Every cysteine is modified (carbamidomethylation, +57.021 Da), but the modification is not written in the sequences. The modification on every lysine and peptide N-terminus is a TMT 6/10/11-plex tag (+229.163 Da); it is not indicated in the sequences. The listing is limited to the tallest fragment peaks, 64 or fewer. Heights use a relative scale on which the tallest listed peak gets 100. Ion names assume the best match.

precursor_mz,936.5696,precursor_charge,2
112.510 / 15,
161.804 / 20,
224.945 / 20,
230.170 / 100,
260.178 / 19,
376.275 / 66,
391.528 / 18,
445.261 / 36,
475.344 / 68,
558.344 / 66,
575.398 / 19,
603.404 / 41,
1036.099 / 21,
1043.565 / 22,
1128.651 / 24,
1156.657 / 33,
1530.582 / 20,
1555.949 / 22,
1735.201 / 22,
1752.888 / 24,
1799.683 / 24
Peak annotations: y1 at 376.28, y2 at 475.34, y3 at 603.40, y12 at 1555.95, b2 at 445.26, b3 at 558.34, b8 at 1043.57, b9 at 1156.66, a9 at 1128.65, tag ion at 230.17
Best match: SQLGTVNNIIQVK 99%
Mods: only the fixed ones | Molecular formula: C77[13C]8H148N20[15N]2O24 | Calculated monoisotopic mass: 1871.1246 Da | Precursor error: +0.0 ppm | Bond coverage: 8 of 12 | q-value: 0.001 | Neutral mass: 1871.125 Da

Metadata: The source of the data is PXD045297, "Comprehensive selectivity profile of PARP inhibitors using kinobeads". The analysed material came from Homo sapiens. Conditions of this sample: material: lysate mix of HEK293, K-562, HepG2 cells and placenta; method: kinobeads pull-down, TMT labelled. Protease used: trypsin.